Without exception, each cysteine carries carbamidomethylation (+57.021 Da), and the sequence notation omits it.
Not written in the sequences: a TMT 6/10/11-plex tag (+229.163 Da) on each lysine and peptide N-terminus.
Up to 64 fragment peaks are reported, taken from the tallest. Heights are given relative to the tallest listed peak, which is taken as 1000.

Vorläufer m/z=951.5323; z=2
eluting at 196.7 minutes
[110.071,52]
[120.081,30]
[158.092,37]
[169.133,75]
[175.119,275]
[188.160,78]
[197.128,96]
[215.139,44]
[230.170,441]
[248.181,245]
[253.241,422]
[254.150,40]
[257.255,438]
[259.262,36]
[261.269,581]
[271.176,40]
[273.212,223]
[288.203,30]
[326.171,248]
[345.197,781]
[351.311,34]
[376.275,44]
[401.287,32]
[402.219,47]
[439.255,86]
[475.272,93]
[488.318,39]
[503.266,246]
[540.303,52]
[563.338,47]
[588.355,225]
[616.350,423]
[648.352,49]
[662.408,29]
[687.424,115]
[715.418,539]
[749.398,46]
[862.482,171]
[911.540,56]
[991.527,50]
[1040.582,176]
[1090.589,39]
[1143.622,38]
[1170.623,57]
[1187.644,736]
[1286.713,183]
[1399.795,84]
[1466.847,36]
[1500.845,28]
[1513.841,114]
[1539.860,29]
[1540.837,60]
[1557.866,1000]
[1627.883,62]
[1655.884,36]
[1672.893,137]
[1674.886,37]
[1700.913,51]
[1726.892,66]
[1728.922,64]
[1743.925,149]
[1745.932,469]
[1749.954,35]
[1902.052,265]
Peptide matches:
#1 N[Deamidated]GTIVPVEITCSLLR - 0.99
Modifications: deamidation on N1 | Matched intensity: 66% | Backbone bonds with an ion: 14 of 14 | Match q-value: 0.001 | Source protein: UMP-CMP kinase (MGAL_10B055101, A0A8B6DMU9)
Fragment annotation:
ion	m/z
y1	175.119
y2	288.203
y3	401.287
y4	488.318
y5	648.352
y6	749.398
y7	862.482
y8	991.527
y9	1090.589
y10	1187.644
y11	1286.713
y12	1399.795
y13	1500.845
y14	1557.866
b1	345.197
b2	402.219
b3	503.266
b4	616.350
b5	715.418
b7	911.540
b8	1040.582
y1-NH3	158.092
y2-NH3	271.176
y10-NH3	1170.623
y14-H2O	1539.860
y14-NH3	1540.837
a3	475.272
a4	588.355
a5	687.424
parent	1902.052
VP-CO internal	169.133
VP internal	197.128
TI internal	215.139
PVE internal	326.171
PVEI internal	439.255
PVEIT internal	540.303
intact tag	230.170

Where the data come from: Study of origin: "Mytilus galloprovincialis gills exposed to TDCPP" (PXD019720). The origin of the sample is Mytilus galloprovincialis. Recorded for this sample: run type: fraction series; material: gills; mixed conditions: control, solvent control (acetone) and TDCPP 10 µg/L at 7 and 28 days; extract: high pH reversed-phase peptide fraction; fraction: fraction 5. The sample was digested using trypsin. These spectra were measured on LTQ Orbitrap Elite.